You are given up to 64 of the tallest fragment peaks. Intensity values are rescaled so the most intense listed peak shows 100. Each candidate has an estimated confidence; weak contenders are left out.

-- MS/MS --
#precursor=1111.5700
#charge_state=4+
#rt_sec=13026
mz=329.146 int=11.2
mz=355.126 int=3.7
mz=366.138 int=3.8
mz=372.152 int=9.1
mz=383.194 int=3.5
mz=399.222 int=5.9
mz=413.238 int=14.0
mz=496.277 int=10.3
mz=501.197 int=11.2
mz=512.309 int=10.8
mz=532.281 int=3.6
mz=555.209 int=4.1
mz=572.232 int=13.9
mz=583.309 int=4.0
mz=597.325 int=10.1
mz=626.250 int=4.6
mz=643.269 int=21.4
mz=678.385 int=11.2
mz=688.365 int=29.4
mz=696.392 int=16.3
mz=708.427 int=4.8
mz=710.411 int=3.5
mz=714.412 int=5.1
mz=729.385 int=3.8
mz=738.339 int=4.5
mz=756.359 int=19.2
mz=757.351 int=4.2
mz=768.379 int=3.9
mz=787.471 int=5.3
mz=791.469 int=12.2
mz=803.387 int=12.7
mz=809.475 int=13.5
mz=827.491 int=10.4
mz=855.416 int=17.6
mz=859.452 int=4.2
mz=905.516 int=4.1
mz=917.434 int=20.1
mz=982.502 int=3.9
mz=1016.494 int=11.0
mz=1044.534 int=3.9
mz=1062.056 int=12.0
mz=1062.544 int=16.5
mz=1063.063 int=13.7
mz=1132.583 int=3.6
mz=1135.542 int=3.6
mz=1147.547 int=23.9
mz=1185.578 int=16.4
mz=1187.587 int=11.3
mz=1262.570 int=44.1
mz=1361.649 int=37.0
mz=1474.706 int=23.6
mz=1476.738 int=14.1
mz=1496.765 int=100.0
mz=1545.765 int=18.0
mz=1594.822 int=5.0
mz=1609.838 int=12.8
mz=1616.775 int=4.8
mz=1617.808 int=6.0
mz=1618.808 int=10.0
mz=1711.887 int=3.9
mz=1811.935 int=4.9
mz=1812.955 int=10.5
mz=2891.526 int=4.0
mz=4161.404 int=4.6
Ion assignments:
| m/z | ion |
|---|---|
| 532.281 | y4 |
| 688.365 | y6 |
| 803.387 | y7 |
| 917.434 | y8 |
| 1016.494 | y9 |
| 1147.547 | y10 |
| 1262.570 | y11 |
| 1361.649 | y12 |
| 1474.706 | y13 |
| 1545.765 | y14 |
| 1616.775 | y15 |
| 1063.063 | b18-NH3++ |
| 1811.935 | b32-H2O++ |
| 329.146 | internal QEA |
| 372.152 | internal DQQ |
| 399.222 | internal ALVD |
| 501.197 | internal DQQE |
Best match: (ac)-LYQSNTILRHLGRTLGLYGKDQQEAALVDMVNDGVEDLR
Match confidence: 90%
Alternative assignments: none found
Mods: acetylation on the N-terminus | Elemental formula: C192H312N56O63S | Precursor mass error: -3.2 ppm | Explained intensity: 37% | Precursor neutral mass: 4442.251 Da

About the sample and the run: Sample: Homo sapiens. The technique used to fragment the peptides was HCD.